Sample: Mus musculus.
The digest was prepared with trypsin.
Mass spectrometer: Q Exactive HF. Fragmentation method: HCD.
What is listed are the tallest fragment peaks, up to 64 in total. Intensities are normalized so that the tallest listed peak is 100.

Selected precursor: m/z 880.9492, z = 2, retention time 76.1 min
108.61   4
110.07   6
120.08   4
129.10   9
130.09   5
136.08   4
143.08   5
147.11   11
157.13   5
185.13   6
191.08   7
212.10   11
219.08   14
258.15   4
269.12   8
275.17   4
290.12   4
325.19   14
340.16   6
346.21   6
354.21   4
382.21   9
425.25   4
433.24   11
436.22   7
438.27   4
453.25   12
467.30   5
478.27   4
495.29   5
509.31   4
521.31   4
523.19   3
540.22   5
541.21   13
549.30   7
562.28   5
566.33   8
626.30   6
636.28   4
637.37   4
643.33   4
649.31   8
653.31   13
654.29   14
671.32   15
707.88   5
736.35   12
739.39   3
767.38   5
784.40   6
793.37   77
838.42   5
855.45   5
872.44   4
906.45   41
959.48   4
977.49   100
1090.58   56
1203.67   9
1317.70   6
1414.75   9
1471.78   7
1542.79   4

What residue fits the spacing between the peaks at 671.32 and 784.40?
The spacing comes out at 113.08. That corresponds to leucine or isoleucine (L/I), residue mass 113.08.

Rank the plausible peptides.
SMAGPNLIAIGSSESAQK
Confidence in the match: 0.99
Competing matches: none in contention

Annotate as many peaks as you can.
  147.11 y1
  275.17 y2
  346.21 y3
  433.24 y4
  562.28 y5
  649.31 y6
  736.35 y7
  793.37 y8
  906.45 y9
  977.49 y10
  1090.58 y11
  1203.67 y12
  1317.70 y13
  1414.75 y14
  707.88 y14^2+
  1471.78 y15
  1542.79 y16
  219.08 b2
  290.12 b3
  671.32 b7
  784.40 b8
  855.45 b9
  129.10 y1-18
  130.09 y1-17
  258.15 y2-17
  959.48 y10-18
  540.22 b6-18
  541.21 b6-17
  653.31 b7-18
  654.29 b7-17
  767.38 b8-17
  838.42 b9-17
  191.08 a2
  643.33 a7
  872.44 parent-17^2+
  157.13 internal IA-28
  185.13 internal IA
  212.10 internal PN
  269.12 internal GPN
  325.19 internal PNL
  340.16 internal AGPN
  382.21 internal GPNL
  438.27 internal PNLI
  509.31 internal PNLIA

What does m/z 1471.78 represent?
That peak, m/z 1471.78, is y15: the last 15 residues (GPNLIAIGSSESAQK), charge 1+.